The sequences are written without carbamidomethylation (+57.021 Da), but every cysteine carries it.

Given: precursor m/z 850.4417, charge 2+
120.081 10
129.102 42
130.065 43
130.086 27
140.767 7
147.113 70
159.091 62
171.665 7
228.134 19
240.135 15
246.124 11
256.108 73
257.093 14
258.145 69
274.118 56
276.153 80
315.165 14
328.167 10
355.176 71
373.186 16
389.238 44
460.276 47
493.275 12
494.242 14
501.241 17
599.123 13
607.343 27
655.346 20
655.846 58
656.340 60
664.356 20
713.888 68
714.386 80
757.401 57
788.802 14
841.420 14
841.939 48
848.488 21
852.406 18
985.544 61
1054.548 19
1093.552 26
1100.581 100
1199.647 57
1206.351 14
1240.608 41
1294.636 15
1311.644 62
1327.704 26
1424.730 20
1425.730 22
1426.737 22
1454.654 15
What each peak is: {"y1": 147.113, "y2": 276.153, "y3": 389.238, "y4": 460.276, "y5": 607.343, "y7": 848.488, "y8": 985.544, "y8^2+": 493.275, "y9": 1100.581, "y10": 1199.647, "y11": 1327.704, "y11^2+": 664.356, "y12^2+": 713.888, "y13^2+": 757.401, "b2": 274.118, "b3": 373.186, "b4": 501.241, "b7": 852.406, "b9": 1093.552, "b10": 1240.608, "b11": 1311.644, "b12": 1424.730, "y1-H2O": 129.102, "y1-NH3": 130.086, "y2-H2O": 258.145, "y11-H2O^2+": 655.346, "y11-NH3^2+": 655.846, "b2-H2O": 256.108, "b3-H2O": 355.176, "b11-NH3": 1294.636, "a2": 246.124, "p-NH3^2+": 841.939, "VQ internal": 228.134, "SVQ internal": 315.165, "imm(F)": 120.081, "imm(W)": 159.091, "y12^2+ isotope": 714.386, "b12 isotope": 1425.730, "b12 2nd isotope": 1426.737}
Assignment: WSVQVDHQLFALEK
ID confidence: very strong
Runners-up: none found
Modifications: none
Chemical formula: C79H118N20O22
Calculated monoisotopic mass: 1698.8730 Da
Bonds covered: 12 of 13
Protein match: KICSTOR complex protein ITFG2 (ITFG2, Q969R8)
Organism: Homo sapiens
Precursor neutral mass: 1698.869 Da

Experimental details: The sample comes from Homo sapiens. Precursors were fragmented using HCD.